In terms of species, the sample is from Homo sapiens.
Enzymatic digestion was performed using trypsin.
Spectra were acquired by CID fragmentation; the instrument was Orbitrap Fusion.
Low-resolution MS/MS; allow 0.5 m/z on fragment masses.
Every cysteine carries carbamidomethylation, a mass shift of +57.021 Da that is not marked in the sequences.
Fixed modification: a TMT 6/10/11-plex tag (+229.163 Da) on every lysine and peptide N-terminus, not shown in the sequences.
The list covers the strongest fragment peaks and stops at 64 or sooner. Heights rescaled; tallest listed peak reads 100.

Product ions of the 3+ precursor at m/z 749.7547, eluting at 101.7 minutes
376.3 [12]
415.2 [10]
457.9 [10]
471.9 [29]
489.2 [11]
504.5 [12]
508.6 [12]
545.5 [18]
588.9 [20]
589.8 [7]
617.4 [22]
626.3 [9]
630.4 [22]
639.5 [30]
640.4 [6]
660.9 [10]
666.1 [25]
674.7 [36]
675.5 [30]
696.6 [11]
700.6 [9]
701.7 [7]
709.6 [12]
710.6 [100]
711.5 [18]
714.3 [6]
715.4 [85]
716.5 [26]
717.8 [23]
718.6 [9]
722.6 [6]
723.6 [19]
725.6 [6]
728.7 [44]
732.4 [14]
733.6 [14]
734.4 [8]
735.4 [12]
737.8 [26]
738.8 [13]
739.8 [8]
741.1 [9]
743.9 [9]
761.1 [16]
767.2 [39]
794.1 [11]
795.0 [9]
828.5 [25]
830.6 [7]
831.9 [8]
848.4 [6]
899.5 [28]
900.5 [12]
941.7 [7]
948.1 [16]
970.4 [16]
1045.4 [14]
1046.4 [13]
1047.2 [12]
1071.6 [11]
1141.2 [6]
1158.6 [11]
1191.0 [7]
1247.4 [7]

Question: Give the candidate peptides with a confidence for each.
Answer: KANGIFSTAALPENAER
P(correct): 99%

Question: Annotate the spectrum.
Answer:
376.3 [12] [none]
415.2 [10] [none]
457.9 [10] [none]
471.9 [29] [b5^2+]
489.2 [11] [y4]
504.5 [12] [none]
508.6 [12] [none]
545.5 [18] [b6^2+]
588.9 [20] [b7^2+]
589.8 [7] [none]
617.4 [22] [none]
626.3 [9] [none]
630.4 [22] [none]
639.5 [30] [b8^2+]
640.4 [6] [none]
660.9 [10] [none]
666.1 [25] [b9-H2O^2+]
674.7 [36] [b9^2+]
675.5 [30] [none]
696.6 [11] [none]
700.6 [9] [none]
701.7 [7] [none]
709.6 [12] [none]
710.6 [100] [b10^2+]
711.5 [18] [none]
714.3 [6] [none]
715.4 [85] [y6]
716.5 [26] [y6 M+1]
717.8 [23] [none]
718.6 [9] [none]
722.6 [6] [none]
723.6 [19] [none]
725.6 [6] [none]
728.7 [44] [none]
732.4 [14] [none]
733.6 [14] [none]
734.4 [8] [none]
735.4 [12] [none]
737.8 [26] [none]
738.8 [13] [none]
739.8 [8] [none]
741.1 [9] [none]
743.9 [9] [precursor-H2O^3+]
761.1 [16] [none]
767.2 [39] [b11^2+]
794.1 [11] [none]
795.0 [9] [none]
828.5 [25] [y7]
830.6 [7] [none]
831.9 [8] [none]
848.4 [6] [none]
899.5 [28] [y8]
900.5 [12] [y8 M+1]
941.7 [7] [none]
948.1 [16] [none]
970.4 [16] [y9]
1045.4 [14] [none]
1046.4 [13] [none]
1047.2 [12] [none]
1071.6 [11] [y10]
1141.2 [6] [none]
1158.6 [11] [y11]
1191.0 [7] [none]
1247.4 [7] [none]

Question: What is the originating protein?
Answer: Tyrosine-protein phosphatase non-receptor type 14 (PTPN14, Q15678), residues 920 to 936.

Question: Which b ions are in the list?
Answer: b5, b6, b7, b8, b9, b10 and b11.

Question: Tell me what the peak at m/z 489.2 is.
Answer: The peak at m/z 489.2 belongs to y4, i.e. the last 4 residues (NAER), charge 1+.

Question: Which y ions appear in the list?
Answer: y4, y6, y7, y8, y9, y10 and y11.